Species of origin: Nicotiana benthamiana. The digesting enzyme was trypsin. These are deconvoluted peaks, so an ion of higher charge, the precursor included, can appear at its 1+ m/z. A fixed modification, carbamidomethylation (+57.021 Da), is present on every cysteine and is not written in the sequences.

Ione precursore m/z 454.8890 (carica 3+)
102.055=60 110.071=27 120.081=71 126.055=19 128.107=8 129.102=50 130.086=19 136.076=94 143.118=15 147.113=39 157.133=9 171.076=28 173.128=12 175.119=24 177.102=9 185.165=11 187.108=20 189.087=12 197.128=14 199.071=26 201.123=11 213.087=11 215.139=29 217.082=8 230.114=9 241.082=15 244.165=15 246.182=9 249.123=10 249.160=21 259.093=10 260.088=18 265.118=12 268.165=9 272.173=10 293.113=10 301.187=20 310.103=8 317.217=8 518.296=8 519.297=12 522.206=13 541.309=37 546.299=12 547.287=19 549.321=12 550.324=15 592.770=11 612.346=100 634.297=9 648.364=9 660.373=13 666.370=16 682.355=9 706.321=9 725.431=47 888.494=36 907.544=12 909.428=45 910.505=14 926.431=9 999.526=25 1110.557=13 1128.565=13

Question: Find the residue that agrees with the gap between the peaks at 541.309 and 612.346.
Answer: The separation is 71.037, consistent with alanine (A) at residue mass 71.037.

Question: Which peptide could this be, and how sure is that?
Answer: {"ESEEYLASHGLK": "99%"}

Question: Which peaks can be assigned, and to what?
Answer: 612.346 y6; 136.076 imm Y; 102.055 a1; 129.102 y1-H2O; 725.431 y7; 147.113 y1; 541.309 y5; 888.494 y8; 110.071 imm H; 199.071 b2-H2O; 999.526 y9-H2O; 130.086 y1-NH3; 241.082 int EE-H2O; 1128.565 y10-H2O; 189.087 a2; 265.118 int EY-CO; 259.093 int EE; 293.113 int EY; 217.082 b2; 317.217 y3

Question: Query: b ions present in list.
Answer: b2.